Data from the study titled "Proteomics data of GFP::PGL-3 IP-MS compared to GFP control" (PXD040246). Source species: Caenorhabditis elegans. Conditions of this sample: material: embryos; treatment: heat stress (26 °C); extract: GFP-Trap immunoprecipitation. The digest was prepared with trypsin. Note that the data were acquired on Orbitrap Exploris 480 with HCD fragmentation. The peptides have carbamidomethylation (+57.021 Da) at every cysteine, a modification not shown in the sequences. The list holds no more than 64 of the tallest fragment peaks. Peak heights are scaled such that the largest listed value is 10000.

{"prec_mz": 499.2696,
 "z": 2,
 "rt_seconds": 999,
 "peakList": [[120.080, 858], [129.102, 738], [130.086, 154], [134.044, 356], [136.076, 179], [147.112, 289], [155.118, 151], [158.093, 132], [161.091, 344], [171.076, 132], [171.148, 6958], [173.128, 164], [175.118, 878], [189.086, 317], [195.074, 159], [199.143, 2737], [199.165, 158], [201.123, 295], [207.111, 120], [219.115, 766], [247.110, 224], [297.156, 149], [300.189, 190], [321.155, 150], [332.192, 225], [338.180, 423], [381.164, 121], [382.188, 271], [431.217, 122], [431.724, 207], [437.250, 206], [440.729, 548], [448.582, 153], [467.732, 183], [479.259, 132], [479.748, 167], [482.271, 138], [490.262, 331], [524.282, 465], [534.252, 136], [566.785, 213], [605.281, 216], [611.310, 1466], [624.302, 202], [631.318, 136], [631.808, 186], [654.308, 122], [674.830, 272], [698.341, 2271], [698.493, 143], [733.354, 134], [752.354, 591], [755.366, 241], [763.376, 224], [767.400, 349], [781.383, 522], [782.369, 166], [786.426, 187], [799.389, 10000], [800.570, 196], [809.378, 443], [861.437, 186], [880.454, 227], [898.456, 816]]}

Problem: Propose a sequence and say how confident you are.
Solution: VVTSSSVYR
Estimated confidence: confident

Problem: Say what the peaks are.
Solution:
mz,ion
175.118,y(1)
338.180,y(2)
437.250,y(3)
524.282,y(4)
611.310,y(5)
698.341,y(6)
799.389,y(7)
898.456,y(8)
199.143,b(2)
300.189,b(3)
158.093,y(1)-NH3
321.155,y(2)-NH3
297.156,y(5)-H2O²⁺
781.383,y(7)-H2O
782.369,y(7)-NH3
880.454,y(8)-H2O
440.729,y(8)-H2O²⁺
171.148,a(2)
490.262,parent-H2O²⁺
161.091,int. TS-CO
171.076,int. TS-H2O
173.128,int. VT-CO
189.086,int. TS
201.123,int. VT
136.076,imm(Y)